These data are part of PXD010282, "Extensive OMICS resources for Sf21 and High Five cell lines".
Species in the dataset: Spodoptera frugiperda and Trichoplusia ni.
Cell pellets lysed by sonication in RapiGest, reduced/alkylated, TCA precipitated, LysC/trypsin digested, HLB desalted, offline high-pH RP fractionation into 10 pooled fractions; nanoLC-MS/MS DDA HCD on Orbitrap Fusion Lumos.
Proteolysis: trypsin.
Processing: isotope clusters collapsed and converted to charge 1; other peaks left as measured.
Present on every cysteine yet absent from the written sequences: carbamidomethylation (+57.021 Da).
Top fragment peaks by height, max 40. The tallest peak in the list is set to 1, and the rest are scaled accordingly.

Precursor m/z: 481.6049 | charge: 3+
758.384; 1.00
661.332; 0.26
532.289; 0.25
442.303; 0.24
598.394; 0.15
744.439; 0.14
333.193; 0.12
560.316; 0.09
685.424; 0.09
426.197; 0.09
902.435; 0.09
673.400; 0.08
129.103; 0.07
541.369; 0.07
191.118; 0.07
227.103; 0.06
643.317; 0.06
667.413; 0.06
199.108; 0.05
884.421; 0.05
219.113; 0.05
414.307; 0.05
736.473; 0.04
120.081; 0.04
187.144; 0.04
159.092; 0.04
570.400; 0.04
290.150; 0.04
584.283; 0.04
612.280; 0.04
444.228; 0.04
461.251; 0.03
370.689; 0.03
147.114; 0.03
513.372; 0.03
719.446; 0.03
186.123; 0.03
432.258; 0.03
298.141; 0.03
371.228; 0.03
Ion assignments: y6 758.384, y5 661.332, y4 532.289, b4 442.303, b6 598.394, y2 333.193, b7 685.424, internal PEAQ 426.197, y8 902.435, y1-H2O 129.103, b5 541.369, internal PE 227.103, y5-H2O 643.317, b7-H2O 667.413, internal PE-CO 199.108, y8-H2O 884.421, a4 414.307, Imm-W 159.092, a6 570.400, internal PEAQW 612.280, y3-NH3 444.228, y3 461.251, y6-H2O^2 370.689, y1 147.114, internal PEA 298.141, internal TIVG 371.228
Proposed peptides: {"KVTIVGSPEAQWK": 0.99}
Modified residues: none
Chemical formula: C66H107N17O19
Mass error: -0.0 ppm
Bonds covered: 9 of 12
Neutral mass: 1441.793 Da
Residues the ladder does not order: K1-I4